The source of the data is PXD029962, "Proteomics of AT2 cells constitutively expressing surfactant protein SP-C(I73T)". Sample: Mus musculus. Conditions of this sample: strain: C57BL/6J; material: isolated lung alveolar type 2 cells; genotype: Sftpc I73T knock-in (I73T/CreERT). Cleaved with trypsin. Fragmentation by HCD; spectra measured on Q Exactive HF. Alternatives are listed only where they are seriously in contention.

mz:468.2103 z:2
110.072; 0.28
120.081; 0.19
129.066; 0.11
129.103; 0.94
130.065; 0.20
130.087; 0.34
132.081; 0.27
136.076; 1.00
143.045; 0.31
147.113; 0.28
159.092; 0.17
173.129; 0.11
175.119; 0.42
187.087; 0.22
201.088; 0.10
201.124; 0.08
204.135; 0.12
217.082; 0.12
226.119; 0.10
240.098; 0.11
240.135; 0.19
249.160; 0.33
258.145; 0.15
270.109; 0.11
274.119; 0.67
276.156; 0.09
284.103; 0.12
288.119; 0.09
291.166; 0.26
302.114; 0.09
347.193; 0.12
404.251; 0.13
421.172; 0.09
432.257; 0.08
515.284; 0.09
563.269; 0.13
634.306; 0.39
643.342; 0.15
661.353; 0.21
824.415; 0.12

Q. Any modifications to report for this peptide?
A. The answer is no.

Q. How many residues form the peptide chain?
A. 8 residues in total.

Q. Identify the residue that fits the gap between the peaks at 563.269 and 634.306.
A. The residue matching the gap of 71.037 is alanine (A), residue mass 71.037.

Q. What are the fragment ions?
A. 129.103 [y1-H2O+]; 130.087 [y1-NH3+]; 147.113 [y1+]; 159.092 [immonium W]; 258.145 [y2-H2O+]; 270.109 [int(ASE-H2O)]; 274.119 [a2+]; 276.156 [y2+]; 284.103 [b2-H2O+]; 288.119 [int(ASE)]; 302.114 [b2+]; 347.193 [y3+]; 563.269 [y5+]; 634.306 [y6+]

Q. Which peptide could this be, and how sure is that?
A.
1. DWASEAEK | 99%

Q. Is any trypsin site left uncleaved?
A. No.

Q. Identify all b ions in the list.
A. b2.

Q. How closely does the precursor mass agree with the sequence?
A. The calculated m/z is 468.2089, so the error is +3.0 ppm.